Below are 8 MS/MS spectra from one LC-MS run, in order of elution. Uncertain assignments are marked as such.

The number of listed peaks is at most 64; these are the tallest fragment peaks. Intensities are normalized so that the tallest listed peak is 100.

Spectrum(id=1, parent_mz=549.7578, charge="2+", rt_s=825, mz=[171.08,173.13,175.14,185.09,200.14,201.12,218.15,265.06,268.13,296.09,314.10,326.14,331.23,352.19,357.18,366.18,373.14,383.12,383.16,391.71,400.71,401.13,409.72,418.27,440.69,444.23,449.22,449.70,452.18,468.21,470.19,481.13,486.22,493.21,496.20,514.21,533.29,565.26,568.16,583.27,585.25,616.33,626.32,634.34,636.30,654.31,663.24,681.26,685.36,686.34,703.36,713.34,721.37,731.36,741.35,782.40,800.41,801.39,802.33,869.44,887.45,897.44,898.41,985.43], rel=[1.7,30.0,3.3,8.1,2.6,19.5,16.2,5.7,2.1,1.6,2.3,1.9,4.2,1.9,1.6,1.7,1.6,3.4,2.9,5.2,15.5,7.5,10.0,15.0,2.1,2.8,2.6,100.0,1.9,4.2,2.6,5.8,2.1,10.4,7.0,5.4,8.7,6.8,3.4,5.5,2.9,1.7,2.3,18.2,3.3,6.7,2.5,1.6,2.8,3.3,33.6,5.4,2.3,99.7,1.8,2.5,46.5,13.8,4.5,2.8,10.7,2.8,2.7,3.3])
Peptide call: ISPS[Phospho]TDSLAK
How sure: 99%
Next best: none
Share of listed intensity explained: 61%
What each peak is: a2 at 173.13, internal SP at 185.09, y2-H2O at 200.14, b2 at 201.12, y2 at 218.15, internal PS[Phospho] at 265.06, y3 at 331.23, y7-H3PO4++ at 352.19, y8-H3PO4++ at 400.71, y4 at 418.27, y8-H2O++ at 440.69, y9-H3PO4++ at 444.23, y8++ at 449.70, internal PS[Phospho]TD at 481.13, y9++ at 493.21, y5 at 533.29, internal PS[Phospho]TDS at 568.16, b6-H3PO4 at 583.27, y6-H2O at 616.33, y6 at 634.34, b6-H2O at 663.24, y7-H3PO4 at 703.36, y8-H3PO4 at 800.41, y9-H3PO4 at 887.45, y9 at 985.43

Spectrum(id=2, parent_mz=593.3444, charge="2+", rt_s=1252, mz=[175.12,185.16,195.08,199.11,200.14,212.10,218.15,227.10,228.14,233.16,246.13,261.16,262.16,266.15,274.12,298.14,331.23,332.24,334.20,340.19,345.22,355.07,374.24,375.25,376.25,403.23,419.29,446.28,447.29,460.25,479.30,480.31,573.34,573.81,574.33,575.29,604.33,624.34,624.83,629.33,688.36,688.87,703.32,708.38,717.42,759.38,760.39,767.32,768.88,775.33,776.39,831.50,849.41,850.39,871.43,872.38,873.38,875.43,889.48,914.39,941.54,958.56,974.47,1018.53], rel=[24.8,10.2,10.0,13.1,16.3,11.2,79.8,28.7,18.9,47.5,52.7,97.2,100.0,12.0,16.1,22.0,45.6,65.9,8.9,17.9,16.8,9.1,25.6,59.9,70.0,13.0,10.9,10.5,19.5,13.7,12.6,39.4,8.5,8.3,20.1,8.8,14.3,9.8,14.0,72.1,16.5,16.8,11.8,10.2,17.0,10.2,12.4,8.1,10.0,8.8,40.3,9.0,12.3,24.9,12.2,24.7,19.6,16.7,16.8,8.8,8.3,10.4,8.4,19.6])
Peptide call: VQQILTENLK
How sure: 50%
Next best: anything else (50%)
What each peak is: a2 at 200.14, b2 at 228.14, y3 at 374.24, y5 at 604.33, y6 at 717.42, y8-NH3 at 941.54, y8 at 958.56

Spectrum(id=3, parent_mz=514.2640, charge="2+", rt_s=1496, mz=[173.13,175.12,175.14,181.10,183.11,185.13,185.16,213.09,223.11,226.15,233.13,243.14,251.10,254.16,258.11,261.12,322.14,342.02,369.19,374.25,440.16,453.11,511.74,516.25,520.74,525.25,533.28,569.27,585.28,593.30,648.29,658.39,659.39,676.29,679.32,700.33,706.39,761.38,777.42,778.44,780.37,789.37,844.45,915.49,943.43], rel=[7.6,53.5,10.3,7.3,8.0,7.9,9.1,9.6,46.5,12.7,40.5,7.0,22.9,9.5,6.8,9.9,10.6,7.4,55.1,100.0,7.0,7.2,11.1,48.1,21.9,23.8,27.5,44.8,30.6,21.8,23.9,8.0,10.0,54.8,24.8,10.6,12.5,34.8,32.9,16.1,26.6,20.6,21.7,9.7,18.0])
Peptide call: SYALAFAER
How sure: 60%
Next best: anything else (40%)
What each peak is: y1 at 175.12, a2 at 223.11, b2 at 251.10, b3 at 322.14, y5 at 593.30, y6 at 706.39, y7 at 777.42

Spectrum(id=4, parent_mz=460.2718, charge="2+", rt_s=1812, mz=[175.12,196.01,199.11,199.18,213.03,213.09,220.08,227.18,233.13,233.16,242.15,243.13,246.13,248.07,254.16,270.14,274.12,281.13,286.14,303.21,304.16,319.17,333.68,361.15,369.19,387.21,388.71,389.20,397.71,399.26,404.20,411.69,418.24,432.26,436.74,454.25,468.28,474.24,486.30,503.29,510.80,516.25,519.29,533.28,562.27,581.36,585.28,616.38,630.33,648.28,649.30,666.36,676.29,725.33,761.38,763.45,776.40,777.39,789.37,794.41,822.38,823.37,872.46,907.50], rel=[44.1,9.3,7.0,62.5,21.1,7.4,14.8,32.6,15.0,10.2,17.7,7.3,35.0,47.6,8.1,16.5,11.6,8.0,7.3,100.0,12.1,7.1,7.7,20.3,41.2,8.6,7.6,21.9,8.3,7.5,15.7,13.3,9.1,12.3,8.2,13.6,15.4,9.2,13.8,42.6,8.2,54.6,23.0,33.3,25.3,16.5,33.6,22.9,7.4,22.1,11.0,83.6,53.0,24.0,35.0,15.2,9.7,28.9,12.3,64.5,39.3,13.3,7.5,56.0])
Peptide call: GVFLALSGR
How sure: 90%
Next best: none
Share of listed intensity explained: 10%
What each peak is: y1 at 175.12, y3 at 319.17, y4 at 432.26, y5 at 503.29, y6 at 616.38, y7 at 763.45
Probably co-isolated: SC[Carbamidomethyl]LLLQFTDKR (3+, m/z 460.91): b2 at 248.07, y2 at 303.21, b3 at 361.15, y3 at 418.24, b4 at 474.24, y4 at 519.29, y5 at 666.36, y6 at 794.41, y7 at 907.50

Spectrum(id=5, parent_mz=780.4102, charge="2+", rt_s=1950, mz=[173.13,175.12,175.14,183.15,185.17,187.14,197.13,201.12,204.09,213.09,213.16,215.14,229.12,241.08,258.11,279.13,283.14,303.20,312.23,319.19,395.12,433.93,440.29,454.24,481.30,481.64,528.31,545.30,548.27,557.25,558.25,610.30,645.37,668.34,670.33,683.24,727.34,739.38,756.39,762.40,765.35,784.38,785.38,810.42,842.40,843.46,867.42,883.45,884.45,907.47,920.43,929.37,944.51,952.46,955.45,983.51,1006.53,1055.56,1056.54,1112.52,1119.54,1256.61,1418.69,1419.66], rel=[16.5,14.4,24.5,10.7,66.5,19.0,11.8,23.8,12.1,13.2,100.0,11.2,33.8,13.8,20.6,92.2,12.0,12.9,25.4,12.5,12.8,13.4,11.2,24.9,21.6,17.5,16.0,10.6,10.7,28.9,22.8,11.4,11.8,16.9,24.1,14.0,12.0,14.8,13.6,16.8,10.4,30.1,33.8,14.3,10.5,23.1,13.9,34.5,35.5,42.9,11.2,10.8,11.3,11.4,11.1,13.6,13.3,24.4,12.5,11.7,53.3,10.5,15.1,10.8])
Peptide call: VLVEPDPAAGFAVM[Oxidation]K
How sure: 95%
Next best: none
Share of listed intensity explained: 29%
What each peak is: a2 at 185.17, b2 at 213.16, b3 at 312.23, y9++ at 454.24, y6 at 668.34, y7 at 739.38, y8 at 810.42, y9 at 907.47, y11-CH4SO at 1055.56, y11 at 1119.54

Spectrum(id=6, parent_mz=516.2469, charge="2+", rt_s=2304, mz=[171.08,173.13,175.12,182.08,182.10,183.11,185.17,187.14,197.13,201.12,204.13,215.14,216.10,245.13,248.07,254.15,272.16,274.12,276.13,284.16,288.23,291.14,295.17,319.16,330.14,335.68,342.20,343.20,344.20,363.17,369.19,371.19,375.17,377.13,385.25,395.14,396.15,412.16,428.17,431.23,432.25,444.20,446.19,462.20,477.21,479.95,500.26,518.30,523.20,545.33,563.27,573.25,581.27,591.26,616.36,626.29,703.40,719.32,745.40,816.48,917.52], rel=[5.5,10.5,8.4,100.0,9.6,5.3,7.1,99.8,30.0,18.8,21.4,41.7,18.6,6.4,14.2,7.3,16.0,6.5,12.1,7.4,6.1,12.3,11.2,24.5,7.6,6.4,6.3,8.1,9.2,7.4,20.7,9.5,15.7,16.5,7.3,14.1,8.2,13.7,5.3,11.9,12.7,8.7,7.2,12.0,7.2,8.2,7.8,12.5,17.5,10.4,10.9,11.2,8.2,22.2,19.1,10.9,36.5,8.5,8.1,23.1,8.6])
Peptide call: not identified

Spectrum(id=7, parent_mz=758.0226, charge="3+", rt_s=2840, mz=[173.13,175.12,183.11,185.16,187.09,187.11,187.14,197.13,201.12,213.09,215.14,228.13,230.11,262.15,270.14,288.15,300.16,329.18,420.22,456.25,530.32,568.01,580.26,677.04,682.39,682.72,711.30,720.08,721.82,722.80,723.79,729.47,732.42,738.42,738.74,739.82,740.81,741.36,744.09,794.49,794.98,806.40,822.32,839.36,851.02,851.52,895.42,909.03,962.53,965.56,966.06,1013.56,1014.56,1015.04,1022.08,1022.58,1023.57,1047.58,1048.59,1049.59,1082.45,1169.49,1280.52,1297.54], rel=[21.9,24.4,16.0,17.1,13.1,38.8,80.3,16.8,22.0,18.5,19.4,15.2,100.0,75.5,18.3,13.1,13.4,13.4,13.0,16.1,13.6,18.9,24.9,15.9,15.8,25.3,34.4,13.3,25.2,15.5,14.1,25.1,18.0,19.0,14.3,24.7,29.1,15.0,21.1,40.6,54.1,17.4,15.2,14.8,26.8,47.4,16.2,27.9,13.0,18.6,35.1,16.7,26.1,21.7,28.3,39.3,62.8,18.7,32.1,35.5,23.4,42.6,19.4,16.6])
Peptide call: SVSSLMVSALQSGWQMC[Carbamidomethyl]SWK
How sure: 90%
Next best: none
Share of listed intensity explained: 16%
What each peak is: b2 at 187.11, y3 at 420.22, b5-H2O at 456.25, y4 at 580.26, y5 at 711.30, y6-NH3 at 822.32, y6 at 839.36, y8 at 1082.45, y9 at 1169.49, y10-NH3 at 1280.52, y10 at 1297.54

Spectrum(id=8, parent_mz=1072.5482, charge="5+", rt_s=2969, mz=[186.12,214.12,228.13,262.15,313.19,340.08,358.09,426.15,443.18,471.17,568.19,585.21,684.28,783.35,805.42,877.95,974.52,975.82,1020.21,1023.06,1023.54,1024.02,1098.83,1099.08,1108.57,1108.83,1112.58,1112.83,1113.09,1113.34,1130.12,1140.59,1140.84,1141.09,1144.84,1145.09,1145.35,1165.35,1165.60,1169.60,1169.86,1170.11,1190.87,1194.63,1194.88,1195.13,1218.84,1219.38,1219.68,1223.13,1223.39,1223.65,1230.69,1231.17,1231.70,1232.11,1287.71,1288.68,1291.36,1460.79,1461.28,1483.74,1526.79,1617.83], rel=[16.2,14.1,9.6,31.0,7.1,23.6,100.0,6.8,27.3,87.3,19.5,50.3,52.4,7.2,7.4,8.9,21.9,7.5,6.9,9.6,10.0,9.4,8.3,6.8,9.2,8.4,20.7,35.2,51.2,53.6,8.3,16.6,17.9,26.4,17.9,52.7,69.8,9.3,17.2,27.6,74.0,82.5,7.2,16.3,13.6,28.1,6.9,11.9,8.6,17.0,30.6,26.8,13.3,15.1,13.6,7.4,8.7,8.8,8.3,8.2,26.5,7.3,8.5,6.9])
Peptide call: unidentified

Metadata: The specimen is from Mustela nigripes. Semen pellets lysed in RIPA buffer with protease/phosphatase inhibitors; S-Trap tryptic digestion; C18 nanoLC (60 min) on Orbitrap Exploris 480, data-dependent top-30 HCD acquisition; label-free quantification with MSFragger/IonQuant. The digest was prepared with trypsin.